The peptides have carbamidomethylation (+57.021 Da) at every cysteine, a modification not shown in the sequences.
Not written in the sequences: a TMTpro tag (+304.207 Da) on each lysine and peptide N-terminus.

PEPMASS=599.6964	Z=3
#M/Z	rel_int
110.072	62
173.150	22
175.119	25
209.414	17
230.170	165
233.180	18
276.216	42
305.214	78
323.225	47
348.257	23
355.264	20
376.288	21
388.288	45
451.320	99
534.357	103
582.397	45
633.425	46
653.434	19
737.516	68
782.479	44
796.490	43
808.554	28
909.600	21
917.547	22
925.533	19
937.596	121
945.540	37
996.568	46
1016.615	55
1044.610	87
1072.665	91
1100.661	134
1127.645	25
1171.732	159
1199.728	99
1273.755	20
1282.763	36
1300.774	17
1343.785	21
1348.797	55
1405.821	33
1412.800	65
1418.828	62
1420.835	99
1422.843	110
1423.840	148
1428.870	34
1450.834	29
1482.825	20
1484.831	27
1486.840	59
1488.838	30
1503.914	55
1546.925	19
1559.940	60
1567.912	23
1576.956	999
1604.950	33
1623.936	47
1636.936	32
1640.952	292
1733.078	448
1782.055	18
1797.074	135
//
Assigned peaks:
451.32  y1
737.52  b1
808.55  b2
937.60  b3
1100.66  b4
1199.73  b5
534.36  y2-64
633.43  y3-64
796.49  y4-64
925.53  y5-64
996.57  y6-64
1282.76  b6-64
909.60  a3
1072.67  a4
1171.73  a5
1797.07  p
305.21  whole tag
Plausible peptides:
1. KAEYVM[Oxidation]K, 90%
Elemental formula: C63[13C]21H140N12[15N]6O21S
Calculated monoisotopic mass: 1796.0688 Da
Error: -0.8 ppm
Matched intensity: 26%
Cleavages seen: 6 of 6
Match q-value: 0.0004
Organism: Python bivittatus
Precursor neutral mass: 1796.067 Da
Residues the ladder does not order: none

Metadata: The sample was prepared from Python bivittatus. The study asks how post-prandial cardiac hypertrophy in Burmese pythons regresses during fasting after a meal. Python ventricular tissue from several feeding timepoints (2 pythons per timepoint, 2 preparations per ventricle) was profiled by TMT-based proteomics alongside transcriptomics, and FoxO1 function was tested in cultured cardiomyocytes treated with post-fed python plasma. Conditions of this sample: material: heart ventricle tissue; mixed: pooled feeding timepoints (TMT multiplex). Digestion enzyme: trypsin. Note that the instrument was Q Exactive HF-X. The peak lists were processed by MaxQuant, which moves fragments of known charge to their 1+ m/z.